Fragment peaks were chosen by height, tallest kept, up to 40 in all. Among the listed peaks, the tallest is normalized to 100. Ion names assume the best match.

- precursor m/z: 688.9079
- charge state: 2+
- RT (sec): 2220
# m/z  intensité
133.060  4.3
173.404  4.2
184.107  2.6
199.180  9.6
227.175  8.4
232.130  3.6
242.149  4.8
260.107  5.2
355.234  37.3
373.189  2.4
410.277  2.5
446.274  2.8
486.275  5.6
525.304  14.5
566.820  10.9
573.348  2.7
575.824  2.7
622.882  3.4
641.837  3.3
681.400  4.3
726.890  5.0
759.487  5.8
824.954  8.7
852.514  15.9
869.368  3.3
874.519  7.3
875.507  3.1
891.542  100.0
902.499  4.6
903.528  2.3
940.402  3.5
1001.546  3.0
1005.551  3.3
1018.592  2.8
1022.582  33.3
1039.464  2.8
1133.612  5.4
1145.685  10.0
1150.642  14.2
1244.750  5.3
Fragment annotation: 133.060: y1; 232.130: y2; 525.304: y5; 681.400: y6; 891.542: y8; 446.274: y8++; 1022.582: y9; 1150.642: y10; 575.824: y10++; 227.175: b2; 355.234: b3; 486.275: b4; 852.514: b7; 1145.685: b10; 573.348: b10++; 1244.750: b11; 622.882: b11++; 874.519: y8-NH3; 1005.551: y9-NH3; 1133.612: y10-NH3; 199.180: a2; 242.149: internal-LQ; 260.107: internal-QM; 373.189: internal-LQM
Rank 1: ILQMPLRPPVVN [very high]
PTMs: none | Molecular formula: C63H109N17O15S | Precursor mass error: +0.2 ppm | Share of listed intensity explained: 82% | Bonds covered: 7 of 11 | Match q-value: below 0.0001 | Taxon: Ferrimicrobium acidiphilum | Observed mass: 1375.801 Da

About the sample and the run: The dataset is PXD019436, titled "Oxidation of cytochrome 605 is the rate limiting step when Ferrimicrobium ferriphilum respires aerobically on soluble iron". The sample was obtained from Ferrimicrobium acidiphilum DSM 19497. The sample: strain: DSM 19497; material: cells. The digest was prepared with trypsin. Instrument and fragmentation method: Orbitrap Fusion, HCD.